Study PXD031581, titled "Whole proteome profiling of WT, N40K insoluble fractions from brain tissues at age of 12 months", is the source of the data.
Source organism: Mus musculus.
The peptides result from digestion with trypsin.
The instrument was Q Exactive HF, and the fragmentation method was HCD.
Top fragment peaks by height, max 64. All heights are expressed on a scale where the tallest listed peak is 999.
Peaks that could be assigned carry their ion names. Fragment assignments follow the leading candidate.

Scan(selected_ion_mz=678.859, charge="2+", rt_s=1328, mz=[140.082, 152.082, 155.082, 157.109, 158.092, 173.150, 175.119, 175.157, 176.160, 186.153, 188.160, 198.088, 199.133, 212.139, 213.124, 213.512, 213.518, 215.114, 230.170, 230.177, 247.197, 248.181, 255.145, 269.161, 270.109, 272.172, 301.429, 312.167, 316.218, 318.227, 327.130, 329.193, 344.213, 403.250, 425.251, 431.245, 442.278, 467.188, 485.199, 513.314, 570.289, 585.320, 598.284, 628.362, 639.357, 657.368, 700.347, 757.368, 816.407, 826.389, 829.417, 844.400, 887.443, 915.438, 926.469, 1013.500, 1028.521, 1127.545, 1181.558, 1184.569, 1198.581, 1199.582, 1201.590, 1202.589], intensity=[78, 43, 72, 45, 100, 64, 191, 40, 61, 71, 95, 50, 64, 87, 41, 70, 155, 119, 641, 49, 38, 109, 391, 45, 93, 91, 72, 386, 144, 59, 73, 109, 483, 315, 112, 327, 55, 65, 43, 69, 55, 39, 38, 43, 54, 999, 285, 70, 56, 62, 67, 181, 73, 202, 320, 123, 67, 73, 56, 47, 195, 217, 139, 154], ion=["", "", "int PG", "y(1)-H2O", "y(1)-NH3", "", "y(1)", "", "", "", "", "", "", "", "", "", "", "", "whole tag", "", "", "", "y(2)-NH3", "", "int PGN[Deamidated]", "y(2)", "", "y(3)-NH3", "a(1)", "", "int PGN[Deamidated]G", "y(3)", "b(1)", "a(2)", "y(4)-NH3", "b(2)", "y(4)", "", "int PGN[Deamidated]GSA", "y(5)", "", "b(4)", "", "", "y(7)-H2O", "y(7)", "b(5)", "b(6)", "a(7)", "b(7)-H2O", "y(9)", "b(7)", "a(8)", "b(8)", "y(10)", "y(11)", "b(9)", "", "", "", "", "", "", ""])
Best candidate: [TMT6plex]-NSPGN[Deamidated]GSALGPR (0.99)
Mods: a TMT 6/10/11-plex tag on the N-terminus and deamidation on N5 | Chemical formula: C53[13C]4H94N17[15N]O20 | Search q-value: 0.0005 | Species: Mus musculus | Order not shown by the fragments: none